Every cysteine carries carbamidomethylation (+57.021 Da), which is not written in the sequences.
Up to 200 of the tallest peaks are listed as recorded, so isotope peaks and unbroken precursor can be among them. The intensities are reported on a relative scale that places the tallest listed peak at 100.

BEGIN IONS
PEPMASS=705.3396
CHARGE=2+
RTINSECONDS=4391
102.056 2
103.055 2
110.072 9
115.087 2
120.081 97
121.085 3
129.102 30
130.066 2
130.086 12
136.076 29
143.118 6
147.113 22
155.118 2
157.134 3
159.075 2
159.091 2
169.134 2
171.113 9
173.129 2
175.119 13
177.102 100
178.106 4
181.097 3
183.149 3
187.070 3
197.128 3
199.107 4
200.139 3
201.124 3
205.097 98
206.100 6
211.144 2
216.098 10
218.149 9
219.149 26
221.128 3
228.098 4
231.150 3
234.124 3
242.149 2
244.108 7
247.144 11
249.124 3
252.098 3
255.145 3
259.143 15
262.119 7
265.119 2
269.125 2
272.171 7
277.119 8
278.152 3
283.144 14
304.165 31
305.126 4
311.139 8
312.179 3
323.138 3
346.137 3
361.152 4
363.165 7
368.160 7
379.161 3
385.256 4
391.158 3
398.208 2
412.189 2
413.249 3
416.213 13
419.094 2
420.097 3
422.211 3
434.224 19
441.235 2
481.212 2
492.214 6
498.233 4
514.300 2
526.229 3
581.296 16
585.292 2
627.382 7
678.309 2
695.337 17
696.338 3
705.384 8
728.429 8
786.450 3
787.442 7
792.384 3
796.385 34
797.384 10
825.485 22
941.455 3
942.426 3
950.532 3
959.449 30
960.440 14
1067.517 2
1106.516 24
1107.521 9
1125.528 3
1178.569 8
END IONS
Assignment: GFVFYTNFESAK
Posterior probability: 0.99
Close rivals: nothing close
PTMs: none
Elemental formula: C68H92N14O19
Monoisotopic mass: 1408.6663 Da
Error: -1.2 ppm
Bonds covered: 9 of 11
Peaks accounted for: 102.056 E immonium; 120.081 F immonium; 121.085 F immonium 13C; 129.102 y1-H2O+; 130.086 y1-NH3+; 136.076 Y immonium; 147.113 y1+; 159.075 int SA; 177.102 a2+; 178.106 a2+ 13C; 200.139 y2-H2O+; 201.124 y2-NH3+; 205.097 b2+; 206.100 b2+ 13C; 216.098 int TN; 218.149 y2+; 219.149 int FV-CO; 234.124 int NF-CO; 247.144 int FV; 249.124 int FE-CO; 262.119 int NF; 265.119 int YT; 277.119 int FE; 283.144 int FY-CO; 304.165 b3+; 311.139 int FY; 361.152 int YTN-H2O; 363.165 int TNF; 379.161 int YTN; 391.158 int NFE; 412.189 int FYT; 416.213 y4-H2O+; 434.224 y4+; 526.229 int FYTN; 581.296 y5+; 678.309 y6-NH3+; 695.337 y6+; 696.338 y6+ 13C; 796.385 y7+; 797.384 y7+ 13C; 942.426 y8-NH3+; 959.449 y8+; 1106.516 y9+; 1107.521 y9+ 13C

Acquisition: Source species: Hyphomicrobium sp. MC8b. Experimental condition: strain: MC8b; material: cells; medium: mineral minimal medium; time: exponential phase; genome: PRJEB40967. The proteins were cleaved with trypsin. The instrument used was Q Exactive HF.